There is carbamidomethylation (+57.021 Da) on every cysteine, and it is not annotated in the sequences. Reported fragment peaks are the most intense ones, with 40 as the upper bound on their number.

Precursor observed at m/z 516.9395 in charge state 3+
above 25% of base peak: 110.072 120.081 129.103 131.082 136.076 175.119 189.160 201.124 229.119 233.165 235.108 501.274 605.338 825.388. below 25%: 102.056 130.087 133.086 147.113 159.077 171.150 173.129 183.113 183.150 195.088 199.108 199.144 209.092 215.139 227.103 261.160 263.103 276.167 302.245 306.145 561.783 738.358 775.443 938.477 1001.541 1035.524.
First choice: SAFLEPEGLSK(gg)TR
How sure: 0.99
Formula: C67H109N19O23
Precursor mass error: +1.5 ppm
Backbone bonds with an ion: 7 of 12
Taxon: Homo sapiens
Neutral mass: 1547.797 Da
Peak labels: 175.119 [y1], 276.167 [y2], 605.338 [y4], 775.443 [y6], 1001.541 [y8], 501.274 [y8^2], 159.077 [b2], 306.145 [b3], 131.082 [a2], 102.056 [E immonium], 120.081 [F immonium]

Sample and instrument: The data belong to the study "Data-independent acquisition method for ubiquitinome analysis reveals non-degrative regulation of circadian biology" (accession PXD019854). The sample comes from Homo sapiens. The sample: strain: U2OS; material: cells; treatment: MG132 (proteasome inhibitor); dose: 10 µM; time: 4 h; medium: DMEM with 10% fetal bovine serum; extract: diGly (K-ε-GG) antibody enrichment; fraction: pool P2. Proteolysis was carried out with trypsin. Spectra were acquired by HCD fragmentation; the instrument was Q Exactive.